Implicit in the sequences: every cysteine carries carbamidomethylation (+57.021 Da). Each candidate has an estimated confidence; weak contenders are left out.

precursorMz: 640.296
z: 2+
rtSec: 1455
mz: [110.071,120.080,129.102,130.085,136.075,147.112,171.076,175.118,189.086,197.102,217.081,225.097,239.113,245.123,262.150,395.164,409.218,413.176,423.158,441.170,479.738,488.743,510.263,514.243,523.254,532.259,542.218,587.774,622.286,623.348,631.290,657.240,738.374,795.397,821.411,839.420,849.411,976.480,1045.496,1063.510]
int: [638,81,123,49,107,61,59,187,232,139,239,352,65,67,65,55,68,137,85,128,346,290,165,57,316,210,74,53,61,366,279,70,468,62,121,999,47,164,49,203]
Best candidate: SESHTDLTFSR, 99%
PTMs: none | Monoisotopic mass: 1278.5840 Da | Matched intensity: 91% | From protein: NF-kappa-B-repressing factor (NKRF, O15226) | Taxon: Homo sapiens | Neutral mass: 1278.577 Da | Residues the ladder does not order: S1-E2
Peak labels: 110.07 [immonium H]; 120.08 [immonium F]; 175.12 [y1+]; 189.09 [a2+]; 197.10 [internal SH-CO]; 217.08 [b2+]; 225.10 [internal SH]; 239.11 [internal HT]; 245.12 [y2-NH3+]; 262.15 [y2+]; 409.22 [y3+]; 413.18 [a4+]; 423.16 [b4-H2O+]; 441.17 [b4+]; 479.74 [y8-H2O++]; 488.74 [y8++]; 510.26 [y4+]; 523.25 [y9-H2O++]; 532.26 [y9++]; 542.22 [b5+]; 587.77 [y10-H2O++]; 623.35 [y5+]; 631.29 [precursor-H2O++]; 657.24 [b6+]; 738.37 [y6+]; 821.41 [y7-H2O+]; 839.42 [y7+]; 976.48 [y8+]; 1045.50 [y9-H2O+]; 1063.51 [y9+]

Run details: The sample analysed here came from Homo sapiens. The sample: strain: A549; material: cell lysate immunoprecipitate; extract: anti-FLAG immunoprecipitation. Proteins were cut into peptides with trypsin. Instrument used: Orbitrap Exploris 480. Fragmentation used: HCD.